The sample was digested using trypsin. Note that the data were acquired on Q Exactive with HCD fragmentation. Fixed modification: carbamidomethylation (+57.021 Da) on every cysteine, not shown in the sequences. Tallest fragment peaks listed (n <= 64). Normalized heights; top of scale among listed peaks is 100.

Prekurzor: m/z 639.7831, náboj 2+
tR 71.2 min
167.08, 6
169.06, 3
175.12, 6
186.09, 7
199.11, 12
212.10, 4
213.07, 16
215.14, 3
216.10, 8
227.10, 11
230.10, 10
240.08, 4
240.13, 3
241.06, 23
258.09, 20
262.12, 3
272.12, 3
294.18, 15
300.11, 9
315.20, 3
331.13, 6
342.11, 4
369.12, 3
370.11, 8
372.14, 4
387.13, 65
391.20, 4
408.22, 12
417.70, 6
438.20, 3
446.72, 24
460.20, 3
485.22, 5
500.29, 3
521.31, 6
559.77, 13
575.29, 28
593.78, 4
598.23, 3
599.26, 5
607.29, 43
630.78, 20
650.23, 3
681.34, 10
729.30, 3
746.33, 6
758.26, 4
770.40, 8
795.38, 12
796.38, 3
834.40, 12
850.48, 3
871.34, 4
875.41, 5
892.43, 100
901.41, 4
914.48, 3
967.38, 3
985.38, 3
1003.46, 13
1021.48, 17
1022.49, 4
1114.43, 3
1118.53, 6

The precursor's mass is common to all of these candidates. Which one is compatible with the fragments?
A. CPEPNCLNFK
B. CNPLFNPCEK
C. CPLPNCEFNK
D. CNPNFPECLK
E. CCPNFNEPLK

Answer: A, CPEPNCLNFK.

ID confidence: secure
Identified fragments: 199.11 = internal PE-CO, 212.10 = internal PN, 227.10 = internal PE, 230.10 = a2, 240.08 = b2-H2O, 258.09 = b2, 262.12 = internal NF, 294.18 = y2, 369.12 = b3-H2O, 372.14 = internal PNC, 387.13 = b3, 391.20 = y3-NH3, 408.22 = y3, 438.20 = y7-NH3++, 446.72 = y7++, 485.22 = internal PNCL, 521.31 = y4, 559.77 = y9++, 598.23 = b5, 599.26 = internal PNCLN, 630.78 = precursor-H2O++, 681.34 = y5, 746.33 = internal PNCLNF, 758.26 = b6, 795.38 = y6, 871.34 = b7, 875.41 = y7-NH3, 892.43 = y7, 967.38 = b8-H2O, 985.38 = b8, 1003.46 = y8-H2O, 1021.48 = y8, 1114.43 = b9-H2O, 1118.53 = y9